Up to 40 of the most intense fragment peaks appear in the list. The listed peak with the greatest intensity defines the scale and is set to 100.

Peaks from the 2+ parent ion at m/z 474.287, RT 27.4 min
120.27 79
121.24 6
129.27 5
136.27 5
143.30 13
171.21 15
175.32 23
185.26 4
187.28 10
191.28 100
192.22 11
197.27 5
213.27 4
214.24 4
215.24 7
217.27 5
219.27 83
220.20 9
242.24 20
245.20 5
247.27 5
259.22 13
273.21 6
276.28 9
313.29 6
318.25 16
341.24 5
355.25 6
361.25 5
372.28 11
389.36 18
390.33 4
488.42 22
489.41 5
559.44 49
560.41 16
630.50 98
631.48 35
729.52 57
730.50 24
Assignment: AFVAAVLTR (99%)
Monoisotopic mass: 946.5600 Da; Explained intensity: 80%; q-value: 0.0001; Protein match: Hexamerin 110 (Hex110, A0A7M6UMR7); Location: 139-147; Organism: Apis mellifera; Residues the ladder does not order: A1-F2, V6-L7
Interpreted peaks: Imm-F at 120.27 | y1 at 175.32 | a2 at 191.28 | b2 at 219.27 | y2-NH3 at 259.22 | y2 at 276.28 | b3 at 318.25 | a4 at 361.25 | y3-NH3 at 372.28 | y3 or b4 at 389.36 | y4 at 488.42 | y4 M+1 at 489.41 | y5 at 559.44 | y5 M+1 at 560.41 | y6 at 630.50 | y6 M+1 at 631.48 | y7 at 729.52 | y7 M+1 at 730.50

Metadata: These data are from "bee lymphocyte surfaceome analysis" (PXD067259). Organism(s): Apis mellifera. Sample details: material: hemocytes; extract: cell-surface tryptic shaving peptides. Enzyme: trypsin. Which instrument and fragmentation? Orbitrap Exploris 240 and HCD. Fragment m/z values are accurate only to about 0.5.